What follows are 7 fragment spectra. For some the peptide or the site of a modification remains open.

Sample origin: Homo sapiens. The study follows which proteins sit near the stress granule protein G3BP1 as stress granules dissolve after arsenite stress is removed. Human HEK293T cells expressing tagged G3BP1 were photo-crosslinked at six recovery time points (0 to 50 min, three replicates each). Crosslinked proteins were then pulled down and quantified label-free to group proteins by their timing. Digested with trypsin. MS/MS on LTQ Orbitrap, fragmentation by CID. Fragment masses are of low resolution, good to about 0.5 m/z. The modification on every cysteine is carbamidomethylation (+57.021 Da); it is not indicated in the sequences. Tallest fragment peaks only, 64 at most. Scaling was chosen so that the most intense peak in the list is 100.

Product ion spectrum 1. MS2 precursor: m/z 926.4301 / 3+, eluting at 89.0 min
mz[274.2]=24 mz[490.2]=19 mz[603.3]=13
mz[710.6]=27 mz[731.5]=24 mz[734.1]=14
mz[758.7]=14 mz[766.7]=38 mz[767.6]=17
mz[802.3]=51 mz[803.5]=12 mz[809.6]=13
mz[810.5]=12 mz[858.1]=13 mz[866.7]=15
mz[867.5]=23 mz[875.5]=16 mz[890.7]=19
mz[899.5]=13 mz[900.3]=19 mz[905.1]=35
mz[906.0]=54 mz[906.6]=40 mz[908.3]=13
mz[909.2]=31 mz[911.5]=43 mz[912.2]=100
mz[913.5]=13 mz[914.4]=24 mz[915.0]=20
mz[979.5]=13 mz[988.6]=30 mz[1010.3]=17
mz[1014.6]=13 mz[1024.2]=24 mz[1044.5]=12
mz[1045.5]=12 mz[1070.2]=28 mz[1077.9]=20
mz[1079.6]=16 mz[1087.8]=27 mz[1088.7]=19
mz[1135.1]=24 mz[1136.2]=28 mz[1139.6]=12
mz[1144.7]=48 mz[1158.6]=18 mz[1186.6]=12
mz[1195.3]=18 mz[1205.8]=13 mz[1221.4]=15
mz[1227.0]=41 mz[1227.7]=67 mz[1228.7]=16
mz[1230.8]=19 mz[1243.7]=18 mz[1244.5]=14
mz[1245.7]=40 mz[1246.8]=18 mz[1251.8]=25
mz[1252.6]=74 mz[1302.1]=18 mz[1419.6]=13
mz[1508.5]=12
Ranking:
* YCGQLQM(+15.99)IQEQISNLEAQITDVR with an aluminium ion in place of three protons (+23.958 Da); the site is not settled (90%)
Organism: Homo sapiens
Peak labels:
ion	m/z
y2	274.2
y4	490.2
y5	603.3
b11++	710.6
y6	731.5
b12++	766.7
y7	802.3
y7 isotope	803.5
b14++	867.5
y8-H2O	913.5
y8-NH3	914.4
b15-H2O++	915.0
b16-H2O++	979.5
b16++	988.6
b8	1010.3
y17++	1014.6
b17++	1024.2
y9	1044.5
y19++	1135.1
b19++	1144.7
y10	1158.6
b20++	1195.3
y21++	1227.7
b21-H2O++	1243.7
y11	1245.7
y11 isotope	1246.8
b21++	1252.6
b22++	1302.1
b11	1419.6

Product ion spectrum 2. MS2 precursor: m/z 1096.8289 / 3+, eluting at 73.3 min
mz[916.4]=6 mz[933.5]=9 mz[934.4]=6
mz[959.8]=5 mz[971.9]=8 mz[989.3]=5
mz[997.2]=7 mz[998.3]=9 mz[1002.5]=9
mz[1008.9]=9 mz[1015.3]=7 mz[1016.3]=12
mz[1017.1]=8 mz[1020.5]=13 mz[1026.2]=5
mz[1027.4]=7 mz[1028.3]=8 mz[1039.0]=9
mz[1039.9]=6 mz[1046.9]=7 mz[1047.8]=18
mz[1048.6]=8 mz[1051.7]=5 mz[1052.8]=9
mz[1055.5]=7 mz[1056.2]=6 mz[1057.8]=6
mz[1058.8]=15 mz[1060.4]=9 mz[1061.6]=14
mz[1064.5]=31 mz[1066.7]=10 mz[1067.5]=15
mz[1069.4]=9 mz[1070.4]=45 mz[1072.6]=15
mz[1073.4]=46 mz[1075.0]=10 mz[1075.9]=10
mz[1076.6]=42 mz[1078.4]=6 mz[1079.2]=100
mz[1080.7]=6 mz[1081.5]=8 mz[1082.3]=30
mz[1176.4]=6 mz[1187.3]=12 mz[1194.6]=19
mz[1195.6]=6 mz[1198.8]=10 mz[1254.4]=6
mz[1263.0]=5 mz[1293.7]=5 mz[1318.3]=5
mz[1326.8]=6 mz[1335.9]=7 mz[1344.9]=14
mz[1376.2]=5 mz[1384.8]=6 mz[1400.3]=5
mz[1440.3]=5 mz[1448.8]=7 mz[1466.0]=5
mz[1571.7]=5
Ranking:
* DIENQYETQITQIEHEVSSSGQEVQSSAK and an aluminium ion in place of three protons (+23.958 Da), position not fixed by the fragments (90%)
Organism: Homo sapiens
Peak labels:
ion	m/z
b7	916.4
y9	933.5
y9 isotope	934.4
b16++	998.3
y10-H2O	1002.5
y19++	1016.3
y10	1020.5
b17-H2O++	1039.0
b17++	1047.8
y28+++	1058.8
y20++	1072.6
y22++	1187.3
y12	1194.6
y12 isotope	1195.6
y13	1293.7
b28++	1571.7

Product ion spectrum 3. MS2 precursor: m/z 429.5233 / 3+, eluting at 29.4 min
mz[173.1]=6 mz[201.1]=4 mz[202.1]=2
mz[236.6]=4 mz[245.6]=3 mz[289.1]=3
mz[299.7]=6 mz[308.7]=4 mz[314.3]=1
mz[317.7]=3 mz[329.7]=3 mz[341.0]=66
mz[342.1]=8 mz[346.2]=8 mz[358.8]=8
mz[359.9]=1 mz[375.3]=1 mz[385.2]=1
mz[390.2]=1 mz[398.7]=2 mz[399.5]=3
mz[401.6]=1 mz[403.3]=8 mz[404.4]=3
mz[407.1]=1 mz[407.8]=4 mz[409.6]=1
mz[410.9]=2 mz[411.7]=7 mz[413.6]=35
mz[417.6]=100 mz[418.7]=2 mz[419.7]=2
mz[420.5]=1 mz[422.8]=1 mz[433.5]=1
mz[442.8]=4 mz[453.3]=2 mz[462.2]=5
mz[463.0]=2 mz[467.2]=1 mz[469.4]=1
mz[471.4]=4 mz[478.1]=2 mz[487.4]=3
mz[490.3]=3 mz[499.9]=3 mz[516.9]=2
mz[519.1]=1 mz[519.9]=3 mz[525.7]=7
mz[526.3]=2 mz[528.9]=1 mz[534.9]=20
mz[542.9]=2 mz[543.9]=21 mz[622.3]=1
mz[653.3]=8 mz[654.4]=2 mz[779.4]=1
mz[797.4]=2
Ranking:
* SLLEGEGSSGGGGR plus an aluminium ion in place of three protons (+23.958 Da), site not determined (90%)
Organism: Homo sapiens
Peak labels:
ion	m/z
a2	173.1
b2	201.1
y8++	317.7
y4	346.2
y5	403.3
y5 isotope	404.4
y10-H2O++	413.6
b9++	442.8
y11++	487.4
y6	490.3
y12-H2O++	534.9
y12++	543.9
b6	653.3
b6 isotope	654.4

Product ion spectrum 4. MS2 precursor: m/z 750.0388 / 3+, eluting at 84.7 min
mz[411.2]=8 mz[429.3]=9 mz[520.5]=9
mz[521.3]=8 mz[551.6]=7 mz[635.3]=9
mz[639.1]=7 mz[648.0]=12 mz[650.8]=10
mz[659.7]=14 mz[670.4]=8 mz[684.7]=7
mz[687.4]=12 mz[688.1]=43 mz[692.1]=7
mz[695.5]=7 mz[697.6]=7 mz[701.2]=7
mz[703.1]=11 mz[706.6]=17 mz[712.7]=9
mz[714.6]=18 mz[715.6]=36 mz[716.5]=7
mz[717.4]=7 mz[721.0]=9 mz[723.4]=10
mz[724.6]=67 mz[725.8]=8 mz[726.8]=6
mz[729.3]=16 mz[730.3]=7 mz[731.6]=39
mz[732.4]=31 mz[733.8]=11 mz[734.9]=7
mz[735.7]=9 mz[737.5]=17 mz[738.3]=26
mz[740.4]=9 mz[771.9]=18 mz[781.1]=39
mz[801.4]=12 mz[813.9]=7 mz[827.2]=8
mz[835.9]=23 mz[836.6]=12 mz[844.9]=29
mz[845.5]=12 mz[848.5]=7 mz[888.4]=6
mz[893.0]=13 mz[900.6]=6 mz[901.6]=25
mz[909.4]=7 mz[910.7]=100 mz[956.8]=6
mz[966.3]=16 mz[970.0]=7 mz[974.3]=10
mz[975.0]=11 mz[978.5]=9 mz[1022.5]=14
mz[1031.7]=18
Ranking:
* ADLEMQIESLTEELAYLKK and an aluminium ion in place of three protons (+23.958 Da), position not fixed by the fragments (90%)
Organism: Homo sapiens
Peak labels:
ion	m/z
b4-H2O	411.2
b4	429.3
y11++	648.0
b6 or y17+++	688.1
y12-H2O++	715.6
y6-H2O	717.4
y12++	724.6
y13++	781.1
b7	801.4
b14++	813.9
y14++	844.9
y15++	910.7
y16++	975.0
y17++	1031.7

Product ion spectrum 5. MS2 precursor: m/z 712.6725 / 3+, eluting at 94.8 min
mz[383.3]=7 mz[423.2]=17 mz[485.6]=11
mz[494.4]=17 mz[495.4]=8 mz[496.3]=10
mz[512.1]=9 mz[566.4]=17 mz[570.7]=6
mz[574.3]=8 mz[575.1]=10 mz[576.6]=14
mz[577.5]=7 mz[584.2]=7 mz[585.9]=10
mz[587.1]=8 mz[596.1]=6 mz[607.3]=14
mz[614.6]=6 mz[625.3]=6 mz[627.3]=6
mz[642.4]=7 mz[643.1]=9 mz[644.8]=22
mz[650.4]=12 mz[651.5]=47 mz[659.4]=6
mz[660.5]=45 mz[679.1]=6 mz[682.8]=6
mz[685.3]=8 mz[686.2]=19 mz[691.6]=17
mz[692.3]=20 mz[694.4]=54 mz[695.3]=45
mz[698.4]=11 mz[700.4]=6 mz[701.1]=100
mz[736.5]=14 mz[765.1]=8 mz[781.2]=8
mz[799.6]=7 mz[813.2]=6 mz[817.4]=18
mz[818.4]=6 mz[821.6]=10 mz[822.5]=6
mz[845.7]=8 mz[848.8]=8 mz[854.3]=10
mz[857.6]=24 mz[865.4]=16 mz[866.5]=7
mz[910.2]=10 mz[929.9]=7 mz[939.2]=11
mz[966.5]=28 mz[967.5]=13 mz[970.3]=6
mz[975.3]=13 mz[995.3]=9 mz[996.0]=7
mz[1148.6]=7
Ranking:
* ADLEM(+15.99)QIESLTEELAYLK, carrying an aluminium ion in place of three protons (+23.958 Da) at an undetermined site (90%)
Organism: Homo sapiens
Peak labels:
ion	m/z
y3	423.2
y4	494.4
b10++	585.9
y5	607.3
b11-H2O++	627.3
y11-H2O++	651.5
y11++	660.5
b12++	701.1
y6	736.5
y13++	781.2
b7	817.4
b7 isotope	818.4
y14++	854.3
b15++	857.6
y7	865.4
y7 isotope	866.5
b16++	939.2
y8	966.5
y8 isotope	967.5
y10-H2O	1148.6

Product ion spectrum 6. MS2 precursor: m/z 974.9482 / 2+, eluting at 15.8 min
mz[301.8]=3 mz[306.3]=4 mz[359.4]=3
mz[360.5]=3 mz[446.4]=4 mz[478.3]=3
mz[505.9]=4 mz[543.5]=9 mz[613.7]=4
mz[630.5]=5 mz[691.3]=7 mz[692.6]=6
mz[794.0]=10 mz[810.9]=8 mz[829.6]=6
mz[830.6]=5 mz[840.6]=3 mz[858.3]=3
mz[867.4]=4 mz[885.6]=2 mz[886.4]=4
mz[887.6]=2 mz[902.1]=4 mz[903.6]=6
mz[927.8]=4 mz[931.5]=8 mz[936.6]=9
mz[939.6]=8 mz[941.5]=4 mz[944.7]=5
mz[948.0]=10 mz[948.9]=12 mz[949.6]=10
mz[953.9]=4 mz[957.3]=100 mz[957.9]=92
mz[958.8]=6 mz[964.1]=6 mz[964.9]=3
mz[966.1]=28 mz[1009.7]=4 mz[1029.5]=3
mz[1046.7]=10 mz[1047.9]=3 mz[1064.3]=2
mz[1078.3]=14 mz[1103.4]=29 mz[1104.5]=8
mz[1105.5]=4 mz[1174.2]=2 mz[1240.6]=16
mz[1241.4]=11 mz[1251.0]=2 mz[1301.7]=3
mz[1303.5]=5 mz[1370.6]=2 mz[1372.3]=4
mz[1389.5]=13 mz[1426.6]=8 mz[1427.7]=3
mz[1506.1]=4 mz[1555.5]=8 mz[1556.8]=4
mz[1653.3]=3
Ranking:
* QSLGHGQ(+0.98)HGSGSGQSPSPSR (95%)
Mods: deamidation on Q7; Monoisotopic mass: 1947.8783 Da; Organism: Homo sapiens; Order not shown by the fragments: Q1-S2, G4-H5, G6-Q7, S10-S17, P18-R20
Peak labels:
ion	m/z
y3	359.4
y5 or y12-H2O++	543.5
b7-H2O	691.3
y17++	810.9
y18++	867.4
b9-NH3	886.4
b9	903.6
y10-H2O	941.5
precursor-H2O++	966.1
y11	1046.7
y12	1103.4
y12 isotope	1104.5
y13	1240.6
y13 isotope	1241.4
b15-NH3	1389.5
y15	1426.6
y15 isotope	1427.7

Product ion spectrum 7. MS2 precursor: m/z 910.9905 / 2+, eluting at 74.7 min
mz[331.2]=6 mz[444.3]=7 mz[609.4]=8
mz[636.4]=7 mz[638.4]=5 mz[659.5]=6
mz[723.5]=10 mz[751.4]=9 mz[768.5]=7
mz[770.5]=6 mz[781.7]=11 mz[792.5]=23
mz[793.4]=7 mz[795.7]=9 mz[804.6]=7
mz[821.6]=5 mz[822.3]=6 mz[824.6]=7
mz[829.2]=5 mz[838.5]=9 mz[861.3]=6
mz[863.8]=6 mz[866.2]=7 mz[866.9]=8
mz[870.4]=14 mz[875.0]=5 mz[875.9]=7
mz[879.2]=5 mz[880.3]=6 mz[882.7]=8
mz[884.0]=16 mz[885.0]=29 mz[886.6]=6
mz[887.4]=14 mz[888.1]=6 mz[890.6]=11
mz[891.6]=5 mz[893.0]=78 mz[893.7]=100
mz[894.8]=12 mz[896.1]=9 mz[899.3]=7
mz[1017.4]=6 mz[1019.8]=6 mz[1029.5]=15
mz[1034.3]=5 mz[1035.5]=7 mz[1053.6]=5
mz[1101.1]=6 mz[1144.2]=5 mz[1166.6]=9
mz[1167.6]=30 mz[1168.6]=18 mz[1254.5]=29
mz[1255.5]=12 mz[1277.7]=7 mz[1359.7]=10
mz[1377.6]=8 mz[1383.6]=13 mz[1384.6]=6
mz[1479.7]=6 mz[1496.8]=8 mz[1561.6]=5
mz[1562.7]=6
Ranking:
* NVQALEIELQSQLALK, carrying an aluminium ion in place of three protons (+23.958 Da) at an undetermined site (40%)
Peak labels:
ion	m/z
y3	331.2
y4	444.3
b6-NH3	638.4
y6	659.5
b7-NH3	751.4
b7	768.5
y7-NH3	770.5
y14-H2O++	795.7
y14++	804.6
b9-NH3	1017.4
b9	1034.3
y9-H2O	1035.5
y9	1053.6
y10	1166.6
y11-H2O	1277.7
b12-H2O	1359.7
b12	1377.6
y13	1479.7
b14	1561.6
b14 isotope	1562.7